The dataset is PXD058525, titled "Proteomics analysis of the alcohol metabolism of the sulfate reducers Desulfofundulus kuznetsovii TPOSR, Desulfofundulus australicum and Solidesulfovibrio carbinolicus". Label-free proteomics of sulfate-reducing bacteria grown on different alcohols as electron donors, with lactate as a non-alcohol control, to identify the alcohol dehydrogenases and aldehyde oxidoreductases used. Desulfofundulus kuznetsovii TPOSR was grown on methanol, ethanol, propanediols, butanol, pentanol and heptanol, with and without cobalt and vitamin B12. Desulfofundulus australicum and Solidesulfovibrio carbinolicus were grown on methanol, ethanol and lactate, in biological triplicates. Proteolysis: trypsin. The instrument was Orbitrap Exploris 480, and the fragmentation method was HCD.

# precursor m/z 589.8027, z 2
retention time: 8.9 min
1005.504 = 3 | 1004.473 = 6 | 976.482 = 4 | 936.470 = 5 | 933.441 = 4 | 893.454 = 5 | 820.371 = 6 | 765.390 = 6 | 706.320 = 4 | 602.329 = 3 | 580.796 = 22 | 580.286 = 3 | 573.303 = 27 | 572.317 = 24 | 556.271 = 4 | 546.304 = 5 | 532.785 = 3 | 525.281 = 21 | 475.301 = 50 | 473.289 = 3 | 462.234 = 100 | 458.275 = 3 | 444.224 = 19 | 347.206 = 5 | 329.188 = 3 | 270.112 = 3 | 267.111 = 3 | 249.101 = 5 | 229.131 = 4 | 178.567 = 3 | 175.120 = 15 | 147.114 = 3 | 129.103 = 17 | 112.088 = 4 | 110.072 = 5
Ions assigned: 175.120: y1 +R; 473.289: y4 +NIA; 602.329: y5 +E; 765.390: y6 +Y; 893.454: y7 +Q; 525.281: y8++ +R; 706.320: b5; 820.371: b6 +N; 933.441: b7 +I; 1004.473: b8 +A; 229.131: y2-NH3; 580.796: precursor-H2O++; 112.088: R-NH3 immonium
Possible peptides: {"ERQYENIAR": "almost certain"}
Backbone bonds with an ion: 8 of 8
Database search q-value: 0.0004
From protein: Methyl-accepting chemotaxis protein (C3Y92_09005, A0A4P6HKB3)
Residues: 81-89
Neutral mass: 1177.591 Da
Order not fixed by the main ion series: none